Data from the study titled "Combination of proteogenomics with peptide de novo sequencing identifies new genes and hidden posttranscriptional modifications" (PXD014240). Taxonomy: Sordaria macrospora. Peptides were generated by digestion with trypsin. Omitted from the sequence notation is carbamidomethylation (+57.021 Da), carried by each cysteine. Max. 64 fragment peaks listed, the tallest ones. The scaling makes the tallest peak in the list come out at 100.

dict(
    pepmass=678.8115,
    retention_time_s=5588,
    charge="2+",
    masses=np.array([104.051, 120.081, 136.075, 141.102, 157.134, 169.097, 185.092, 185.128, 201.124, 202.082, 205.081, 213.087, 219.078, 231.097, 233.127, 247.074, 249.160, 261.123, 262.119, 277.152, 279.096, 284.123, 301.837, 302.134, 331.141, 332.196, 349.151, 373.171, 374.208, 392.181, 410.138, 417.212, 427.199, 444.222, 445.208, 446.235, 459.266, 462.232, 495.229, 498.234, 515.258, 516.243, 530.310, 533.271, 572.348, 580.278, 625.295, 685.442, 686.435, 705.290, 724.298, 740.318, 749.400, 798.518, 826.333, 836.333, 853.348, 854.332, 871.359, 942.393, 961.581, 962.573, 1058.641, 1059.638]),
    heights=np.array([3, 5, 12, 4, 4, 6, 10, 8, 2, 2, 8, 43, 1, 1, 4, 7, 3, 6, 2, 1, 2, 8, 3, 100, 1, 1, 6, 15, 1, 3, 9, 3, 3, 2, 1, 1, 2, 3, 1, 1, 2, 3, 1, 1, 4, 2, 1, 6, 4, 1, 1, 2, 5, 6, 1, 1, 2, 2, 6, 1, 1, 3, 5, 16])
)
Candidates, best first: {"MDYLSNFLAPDA": 0.99}
Mods: none | Elemental formula: C61H89N13O20S | Calculated mass: 1355.6068 Da | Mass error: +1.2 ppm | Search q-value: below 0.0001 | Taxon: Sordaria macrospora | Residues the ladder does not order: M1-D2, L4-N6, D11-A12
Fragment assignments:
302.134: y3
213.087: internal PD
373.171: y4
136.075: immonium Y
185.092: internal PD-CO
410.138: b3
205.081: y2
284.123: y3-H2O
247.074: b2
349.151: internal SNF
871.359: b7
169.097: internal AP
120.081: immonium F
141.102: internal AP-CO
462.232: internal LSNF
104.051: immonium M
249.160: internal YL-CO
392.181: internal DYL
202.082: internal SN
279.096: internal DY
262.119: internal NF
853.348: b7-H2O
854.332: b7-NH3
201.124: internal LS
724.298: b6
331.141: internal SNF-H2O
219.078: a2
332.196: internal FLA
277.152: internal YL
446.235: internal NFLA
Probably mixed in: AILPYLLLANVR, charge 2, m/z 678.42; its peaks: b2 185.128, y4 459.266, y5 572.348, y7 798.518, y8 961.581